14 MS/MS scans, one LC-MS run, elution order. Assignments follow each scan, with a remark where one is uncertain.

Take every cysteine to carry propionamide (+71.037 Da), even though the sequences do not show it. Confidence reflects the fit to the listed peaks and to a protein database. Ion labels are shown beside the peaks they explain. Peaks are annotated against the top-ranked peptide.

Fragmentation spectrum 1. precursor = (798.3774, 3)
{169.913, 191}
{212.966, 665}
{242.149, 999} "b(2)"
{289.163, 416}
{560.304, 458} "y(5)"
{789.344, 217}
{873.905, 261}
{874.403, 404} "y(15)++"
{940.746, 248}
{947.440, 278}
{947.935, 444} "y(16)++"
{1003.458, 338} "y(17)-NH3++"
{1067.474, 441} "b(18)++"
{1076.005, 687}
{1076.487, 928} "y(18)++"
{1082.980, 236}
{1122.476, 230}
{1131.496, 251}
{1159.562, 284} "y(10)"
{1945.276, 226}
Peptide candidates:
* LQEQFDEQ[+0.9840]SKENENIGDQLK: uncertain, 50%
* LQEQFDEQSKENENIGDQLK via the M+1 peak: outside chance, 15%
* LQEQ[+0.9840]FDEQSKENENIGDQLK: outside chance, 5%
* LQEQFDEQSKEN[+0.9840]ENIGDQLK: outside chance, 5%
Neutral mass: 2392.110 Da

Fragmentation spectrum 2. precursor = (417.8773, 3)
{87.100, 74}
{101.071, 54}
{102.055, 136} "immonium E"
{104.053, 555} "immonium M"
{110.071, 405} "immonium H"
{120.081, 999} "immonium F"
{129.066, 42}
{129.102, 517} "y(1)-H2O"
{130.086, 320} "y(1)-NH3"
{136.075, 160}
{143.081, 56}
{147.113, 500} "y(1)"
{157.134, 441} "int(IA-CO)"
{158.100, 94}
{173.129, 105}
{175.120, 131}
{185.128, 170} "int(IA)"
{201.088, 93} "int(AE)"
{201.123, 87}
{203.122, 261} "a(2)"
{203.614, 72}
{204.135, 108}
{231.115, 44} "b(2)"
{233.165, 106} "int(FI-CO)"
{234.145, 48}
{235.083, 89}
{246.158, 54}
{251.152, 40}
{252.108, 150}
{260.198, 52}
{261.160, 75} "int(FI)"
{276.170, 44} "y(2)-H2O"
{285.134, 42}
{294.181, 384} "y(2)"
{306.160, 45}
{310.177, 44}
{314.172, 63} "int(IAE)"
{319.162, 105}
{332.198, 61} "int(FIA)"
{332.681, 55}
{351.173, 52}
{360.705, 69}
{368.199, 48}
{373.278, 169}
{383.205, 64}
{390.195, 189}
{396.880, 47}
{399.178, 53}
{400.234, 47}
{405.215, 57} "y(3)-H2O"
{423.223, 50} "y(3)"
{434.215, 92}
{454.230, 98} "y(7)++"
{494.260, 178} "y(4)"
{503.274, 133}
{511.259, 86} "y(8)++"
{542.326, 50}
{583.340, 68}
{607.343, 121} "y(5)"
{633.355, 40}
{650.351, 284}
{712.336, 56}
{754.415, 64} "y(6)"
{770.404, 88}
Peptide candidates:
* MVNH[+15.9949]FIAEFK: uncertain, 60%
* M[+15.9949]VNHFIAEFK: outside chance, 10%
Neutral mass: 1250.610 Da

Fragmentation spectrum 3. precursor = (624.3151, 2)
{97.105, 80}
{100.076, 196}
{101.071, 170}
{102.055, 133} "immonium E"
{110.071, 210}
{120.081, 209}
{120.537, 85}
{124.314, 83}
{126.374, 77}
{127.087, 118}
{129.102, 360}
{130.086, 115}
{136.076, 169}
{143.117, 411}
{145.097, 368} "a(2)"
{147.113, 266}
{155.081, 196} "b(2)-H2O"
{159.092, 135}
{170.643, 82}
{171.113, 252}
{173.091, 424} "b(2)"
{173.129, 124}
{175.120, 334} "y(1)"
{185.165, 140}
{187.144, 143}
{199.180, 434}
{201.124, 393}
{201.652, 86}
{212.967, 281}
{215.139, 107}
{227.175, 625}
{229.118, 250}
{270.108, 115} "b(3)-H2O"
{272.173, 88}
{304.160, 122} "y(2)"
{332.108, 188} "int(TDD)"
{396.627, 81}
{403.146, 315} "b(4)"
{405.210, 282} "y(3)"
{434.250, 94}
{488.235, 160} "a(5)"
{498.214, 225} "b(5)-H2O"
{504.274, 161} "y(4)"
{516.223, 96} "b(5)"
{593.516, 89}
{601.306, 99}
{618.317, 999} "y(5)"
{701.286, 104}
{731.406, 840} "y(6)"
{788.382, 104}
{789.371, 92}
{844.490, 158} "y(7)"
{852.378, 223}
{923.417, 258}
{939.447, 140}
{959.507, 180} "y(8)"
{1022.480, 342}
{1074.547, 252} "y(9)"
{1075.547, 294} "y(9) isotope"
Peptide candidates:
* ATDDLINVTER via the M+1 peak: secure, 99%
Formula: C51H87N15O21
Monoisotopic mass: 1245.6201 Da
Cleavages seen: 9 of 10
Neutral mass: 1246.616 Da (M+1 peak)

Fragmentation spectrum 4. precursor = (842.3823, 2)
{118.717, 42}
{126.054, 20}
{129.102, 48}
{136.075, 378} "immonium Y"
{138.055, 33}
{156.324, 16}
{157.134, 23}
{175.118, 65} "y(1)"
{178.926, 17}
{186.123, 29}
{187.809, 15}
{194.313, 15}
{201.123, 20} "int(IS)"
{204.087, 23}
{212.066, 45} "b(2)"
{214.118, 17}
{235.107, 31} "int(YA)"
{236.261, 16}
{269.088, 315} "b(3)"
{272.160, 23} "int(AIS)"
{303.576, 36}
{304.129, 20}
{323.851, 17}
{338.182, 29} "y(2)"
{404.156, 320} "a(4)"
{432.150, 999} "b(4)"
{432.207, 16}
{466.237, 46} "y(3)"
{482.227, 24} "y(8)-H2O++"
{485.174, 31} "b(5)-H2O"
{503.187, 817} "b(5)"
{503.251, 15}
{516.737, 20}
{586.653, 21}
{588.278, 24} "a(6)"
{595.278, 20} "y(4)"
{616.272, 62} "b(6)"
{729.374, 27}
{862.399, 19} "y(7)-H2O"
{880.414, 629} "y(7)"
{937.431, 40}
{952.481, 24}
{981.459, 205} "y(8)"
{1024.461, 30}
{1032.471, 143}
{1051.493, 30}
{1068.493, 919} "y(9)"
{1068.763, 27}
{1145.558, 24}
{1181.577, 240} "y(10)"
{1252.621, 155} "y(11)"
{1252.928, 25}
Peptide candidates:
* N[-17.0265]NGYAISTPTSEQYR: outside chance, 35%
* NN[-17.0265]GYAISTPTSEQYR: outside chance, 35%
Neutral mass: 1682.750 Da

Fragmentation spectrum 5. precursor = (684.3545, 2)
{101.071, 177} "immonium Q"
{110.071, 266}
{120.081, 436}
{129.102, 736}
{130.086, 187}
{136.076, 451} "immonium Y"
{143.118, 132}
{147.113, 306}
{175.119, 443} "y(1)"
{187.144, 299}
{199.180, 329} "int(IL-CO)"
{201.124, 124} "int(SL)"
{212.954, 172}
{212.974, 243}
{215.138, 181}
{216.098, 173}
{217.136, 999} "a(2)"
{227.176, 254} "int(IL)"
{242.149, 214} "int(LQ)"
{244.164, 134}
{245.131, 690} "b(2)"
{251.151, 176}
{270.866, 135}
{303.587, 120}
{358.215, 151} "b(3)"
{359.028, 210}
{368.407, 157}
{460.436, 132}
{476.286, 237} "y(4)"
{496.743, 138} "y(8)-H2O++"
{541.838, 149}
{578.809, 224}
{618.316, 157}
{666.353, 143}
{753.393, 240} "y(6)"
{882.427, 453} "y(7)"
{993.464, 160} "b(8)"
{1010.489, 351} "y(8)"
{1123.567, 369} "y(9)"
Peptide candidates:
* MILQQ[+0.9840]NYTSLR: probable, 95%
Formula: C59H98N16O19S
Monoisotopic mass: 1366.6915 Da
Cleavages seen: 7 of 10
Neutral mass: 1366.694 Da

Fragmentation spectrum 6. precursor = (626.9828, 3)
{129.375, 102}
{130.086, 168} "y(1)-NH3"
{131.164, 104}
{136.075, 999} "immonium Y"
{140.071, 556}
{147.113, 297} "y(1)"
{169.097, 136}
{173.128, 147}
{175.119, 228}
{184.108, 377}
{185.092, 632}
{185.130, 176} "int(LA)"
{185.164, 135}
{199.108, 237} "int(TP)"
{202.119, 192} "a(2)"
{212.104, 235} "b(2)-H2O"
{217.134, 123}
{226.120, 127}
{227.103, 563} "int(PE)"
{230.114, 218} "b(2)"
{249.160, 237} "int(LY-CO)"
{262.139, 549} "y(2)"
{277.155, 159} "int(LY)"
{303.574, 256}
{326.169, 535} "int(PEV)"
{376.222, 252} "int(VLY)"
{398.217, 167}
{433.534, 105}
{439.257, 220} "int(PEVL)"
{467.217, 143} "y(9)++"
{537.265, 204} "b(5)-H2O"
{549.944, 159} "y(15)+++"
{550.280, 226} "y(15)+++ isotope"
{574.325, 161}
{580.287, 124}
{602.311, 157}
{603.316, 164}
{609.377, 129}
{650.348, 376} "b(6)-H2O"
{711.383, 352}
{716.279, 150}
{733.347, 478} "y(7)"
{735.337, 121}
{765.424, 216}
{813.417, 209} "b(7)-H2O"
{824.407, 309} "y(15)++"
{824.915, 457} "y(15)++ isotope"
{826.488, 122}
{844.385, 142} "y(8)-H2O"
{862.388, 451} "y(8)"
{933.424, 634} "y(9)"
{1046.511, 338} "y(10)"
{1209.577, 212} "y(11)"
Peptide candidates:
* QTPEVLYLAEGGNKDDK via the M+2 peak: secure, 99%
Formula: C81H129N21O30
Monoisotopic mass: 1875.9214 Da
Cleavages seen: 8 of 16
Neutral mass: 1877.927 Da (M+2 peak)

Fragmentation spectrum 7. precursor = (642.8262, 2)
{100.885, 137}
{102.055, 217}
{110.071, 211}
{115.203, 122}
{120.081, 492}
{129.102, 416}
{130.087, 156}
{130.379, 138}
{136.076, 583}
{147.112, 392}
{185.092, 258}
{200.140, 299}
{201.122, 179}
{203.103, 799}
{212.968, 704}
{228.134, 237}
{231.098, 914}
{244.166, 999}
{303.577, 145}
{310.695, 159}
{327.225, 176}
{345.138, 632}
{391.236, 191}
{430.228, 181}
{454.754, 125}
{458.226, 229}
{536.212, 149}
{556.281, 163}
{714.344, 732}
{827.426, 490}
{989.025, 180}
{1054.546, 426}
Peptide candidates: unknown
Neutral mass: 1283.638 Da

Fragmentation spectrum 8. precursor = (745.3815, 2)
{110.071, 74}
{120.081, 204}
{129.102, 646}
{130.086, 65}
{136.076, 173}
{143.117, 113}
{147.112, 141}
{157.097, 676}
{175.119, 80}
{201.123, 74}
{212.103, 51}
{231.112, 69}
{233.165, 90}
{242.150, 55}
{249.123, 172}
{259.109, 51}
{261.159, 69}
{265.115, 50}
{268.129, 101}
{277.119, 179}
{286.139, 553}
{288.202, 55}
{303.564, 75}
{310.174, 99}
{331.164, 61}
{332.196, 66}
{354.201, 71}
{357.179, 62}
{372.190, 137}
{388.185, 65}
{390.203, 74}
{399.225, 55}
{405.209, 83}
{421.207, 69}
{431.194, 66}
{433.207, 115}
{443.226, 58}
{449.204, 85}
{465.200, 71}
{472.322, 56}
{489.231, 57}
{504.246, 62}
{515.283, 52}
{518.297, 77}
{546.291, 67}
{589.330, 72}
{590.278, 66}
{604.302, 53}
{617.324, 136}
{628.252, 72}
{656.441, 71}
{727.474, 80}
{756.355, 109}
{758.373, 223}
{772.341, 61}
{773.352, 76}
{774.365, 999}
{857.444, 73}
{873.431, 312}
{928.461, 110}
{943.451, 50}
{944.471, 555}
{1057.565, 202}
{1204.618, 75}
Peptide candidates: no peptide assigned
Neutral mass: 1488.748 Da

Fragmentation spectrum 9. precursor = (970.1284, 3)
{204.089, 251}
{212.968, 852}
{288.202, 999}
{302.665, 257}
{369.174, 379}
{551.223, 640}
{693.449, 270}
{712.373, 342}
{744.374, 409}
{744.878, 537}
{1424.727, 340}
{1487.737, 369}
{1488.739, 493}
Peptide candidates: no confident match
Neutral mass: 2907.363 Da

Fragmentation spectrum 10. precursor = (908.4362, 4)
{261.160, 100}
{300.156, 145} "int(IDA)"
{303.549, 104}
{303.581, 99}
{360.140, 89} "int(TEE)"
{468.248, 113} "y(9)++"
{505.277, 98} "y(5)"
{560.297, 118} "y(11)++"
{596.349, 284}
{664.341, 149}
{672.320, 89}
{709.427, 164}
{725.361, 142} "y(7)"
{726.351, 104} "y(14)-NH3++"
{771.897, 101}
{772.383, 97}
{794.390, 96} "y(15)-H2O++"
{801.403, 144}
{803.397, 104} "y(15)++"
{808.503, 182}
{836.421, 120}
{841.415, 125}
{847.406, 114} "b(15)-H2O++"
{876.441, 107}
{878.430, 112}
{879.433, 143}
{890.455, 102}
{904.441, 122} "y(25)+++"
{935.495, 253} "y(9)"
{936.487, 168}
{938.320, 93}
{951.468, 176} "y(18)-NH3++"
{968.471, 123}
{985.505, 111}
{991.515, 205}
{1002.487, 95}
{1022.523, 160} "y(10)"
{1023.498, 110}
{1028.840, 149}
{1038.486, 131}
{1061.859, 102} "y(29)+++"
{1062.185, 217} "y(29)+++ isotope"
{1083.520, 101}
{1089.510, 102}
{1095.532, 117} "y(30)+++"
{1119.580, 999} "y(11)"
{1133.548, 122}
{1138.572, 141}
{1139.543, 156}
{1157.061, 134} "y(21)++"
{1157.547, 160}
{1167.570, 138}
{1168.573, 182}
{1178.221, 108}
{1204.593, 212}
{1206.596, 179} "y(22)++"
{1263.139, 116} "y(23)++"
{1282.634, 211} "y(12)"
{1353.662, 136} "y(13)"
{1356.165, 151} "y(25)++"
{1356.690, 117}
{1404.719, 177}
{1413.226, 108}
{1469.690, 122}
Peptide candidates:
* VDMTTEEIDALVHQEIISHDAYPSPLGYGGFPK via the M+1 peak: uncertain, 60%
Neutral mass: 3629.716 Da (M+1 peak)

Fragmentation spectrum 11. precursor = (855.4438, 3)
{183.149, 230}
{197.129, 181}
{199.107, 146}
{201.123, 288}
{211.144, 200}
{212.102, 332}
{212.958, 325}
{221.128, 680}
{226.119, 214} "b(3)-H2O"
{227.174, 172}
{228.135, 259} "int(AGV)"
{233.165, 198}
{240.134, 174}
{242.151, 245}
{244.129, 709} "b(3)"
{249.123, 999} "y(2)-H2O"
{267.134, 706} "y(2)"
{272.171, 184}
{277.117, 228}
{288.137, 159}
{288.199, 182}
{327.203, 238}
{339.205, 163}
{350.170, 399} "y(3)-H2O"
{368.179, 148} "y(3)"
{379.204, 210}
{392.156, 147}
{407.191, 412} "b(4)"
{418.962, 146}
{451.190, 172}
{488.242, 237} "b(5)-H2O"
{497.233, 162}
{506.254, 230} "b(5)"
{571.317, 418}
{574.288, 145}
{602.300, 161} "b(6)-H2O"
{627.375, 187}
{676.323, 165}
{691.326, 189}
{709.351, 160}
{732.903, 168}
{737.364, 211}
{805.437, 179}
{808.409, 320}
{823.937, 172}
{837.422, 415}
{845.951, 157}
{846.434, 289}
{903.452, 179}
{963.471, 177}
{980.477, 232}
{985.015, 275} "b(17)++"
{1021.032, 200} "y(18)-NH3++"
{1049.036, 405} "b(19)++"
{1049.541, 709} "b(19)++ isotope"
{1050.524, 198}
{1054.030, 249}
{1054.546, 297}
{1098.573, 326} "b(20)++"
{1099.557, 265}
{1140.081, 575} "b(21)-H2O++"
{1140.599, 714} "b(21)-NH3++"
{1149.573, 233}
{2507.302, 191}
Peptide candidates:
* TAAYVNAIEKVFRVYNEAGVTFT via the M+1 peak: probable, 90%
Formula: C118H179N29O35
Monoisotopic mass: 2562.3118 Da
Cleavages seen: 7 of 22
Neutral mass: 2563.310 Da (M+1 peak)

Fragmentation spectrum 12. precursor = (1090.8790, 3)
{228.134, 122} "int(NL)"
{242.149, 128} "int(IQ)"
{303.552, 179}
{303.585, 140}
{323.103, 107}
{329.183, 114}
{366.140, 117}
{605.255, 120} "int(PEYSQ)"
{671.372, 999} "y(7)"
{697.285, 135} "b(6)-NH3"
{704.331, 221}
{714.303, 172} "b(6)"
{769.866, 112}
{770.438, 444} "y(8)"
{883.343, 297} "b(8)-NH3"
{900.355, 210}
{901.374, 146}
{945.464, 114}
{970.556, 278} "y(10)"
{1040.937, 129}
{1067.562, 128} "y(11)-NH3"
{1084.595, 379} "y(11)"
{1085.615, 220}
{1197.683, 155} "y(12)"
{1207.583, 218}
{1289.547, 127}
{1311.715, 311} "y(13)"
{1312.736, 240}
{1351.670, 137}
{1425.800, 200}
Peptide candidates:
* NEQDNLGEPEYSQVIQINLNSIVPSVSGPK via the M+2 peak: outside chance, 30%
* NEQDNLGEPEYSQ[+0.9840]VIQINLNSIVPSVSGPK via the M+1 peak: outside chance, 20%
* NEQDNLGEPEYSQVIQIN[+0.9840]LNSIVPSVSGPK via the M+1 peak: outside chance, 20%
* NEQDNLGEPEYSQVIQ[+0.9840]INLNSIVPSVSGPK via the M+1 peak: outside chance, 15%
Neutral mass: 3269.615 Da (M+2 peak)

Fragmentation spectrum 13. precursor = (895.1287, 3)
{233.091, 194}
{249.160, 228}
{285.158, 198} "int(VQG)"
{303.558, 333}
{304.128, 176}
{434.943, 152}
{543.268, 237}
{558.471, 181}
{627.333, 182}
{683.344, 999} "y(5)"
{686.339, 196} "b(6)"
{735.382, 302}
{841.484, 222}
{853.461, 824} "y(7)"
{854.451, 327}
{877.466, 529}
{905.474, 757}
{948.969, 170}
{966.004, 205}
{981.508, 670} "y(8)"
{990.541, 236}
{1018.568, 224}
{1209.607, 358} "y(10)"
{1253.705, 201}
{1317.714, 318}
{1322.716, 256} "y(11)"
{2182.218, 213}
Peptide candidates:
* INSEEIVSDPIYIEVQGLPYFTR via the M+1 peak: probable, 90%
Formula: C123H188N28O39
Monoisotopic mass: 2681.3588 Da
Cleavages seen: 6 of 22
Neutral mass: 2682.364 Da (M+1 peak)

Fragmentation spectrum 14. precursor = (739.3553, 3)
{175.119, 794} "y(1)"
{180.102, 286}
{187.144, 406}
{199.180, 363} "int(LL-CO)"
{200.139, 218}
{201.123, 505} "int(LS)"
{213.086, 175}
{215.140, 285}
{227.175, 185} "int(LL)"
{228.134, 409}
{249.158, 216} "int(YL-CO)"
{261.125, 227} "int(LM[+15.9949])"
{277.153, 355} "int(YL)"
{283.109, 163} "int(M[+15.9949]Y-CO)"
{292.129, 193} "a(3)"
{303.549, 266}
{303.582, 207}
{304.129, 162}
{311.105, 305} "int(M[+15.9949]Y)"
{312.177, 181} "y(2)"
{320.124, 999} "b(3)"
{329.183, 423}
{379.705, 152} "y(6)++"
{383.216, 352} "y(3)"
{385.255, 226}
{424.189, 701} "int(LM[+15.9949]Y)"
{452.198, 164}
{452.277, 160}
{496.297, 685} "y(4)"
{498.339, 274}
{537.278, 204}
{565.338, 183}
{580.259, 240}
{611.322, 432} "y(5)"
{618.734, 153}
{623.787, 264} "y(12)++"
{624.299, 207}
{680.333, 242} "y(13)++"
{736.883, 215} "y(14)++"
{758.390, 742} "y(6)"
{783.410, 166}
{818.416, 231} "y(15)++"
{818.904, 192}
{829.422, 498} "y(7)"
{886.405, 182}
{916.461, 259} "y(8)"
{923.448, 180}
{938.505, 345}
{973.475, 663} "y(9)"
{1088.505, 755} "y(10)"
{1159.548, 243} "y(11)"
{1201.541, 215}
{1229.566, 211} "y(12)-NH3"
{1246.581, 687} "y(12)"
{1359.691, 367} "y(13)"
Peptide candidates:
* DGFLM[+15.9949]YLLSADGSAFDLAHR via the M+1 peak: secure, 99%
Formula: C99H147N25O31S
Monoisotopic mass: 2214.0416 Da
Cleavages seen: 16 of 19
Neutral mass: 2215.044 Da (M+1 peak)

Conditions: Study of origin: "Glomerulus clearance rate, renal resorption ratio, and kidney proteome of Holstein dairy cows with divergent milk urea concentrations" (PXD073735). This sample is of Bos taurus origin. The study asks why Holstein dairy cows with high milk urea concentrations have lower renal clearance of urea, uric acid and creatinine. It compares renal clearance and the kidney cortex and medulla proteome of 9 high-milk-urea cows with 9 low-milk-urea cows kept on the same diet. Experimental condition: strain: German Holstein; material: kidney cortex and medulla; medium: total mixed ration, 15% crude protein. Protease: trypsin. The instrument in this experiment was Q Exactive HF.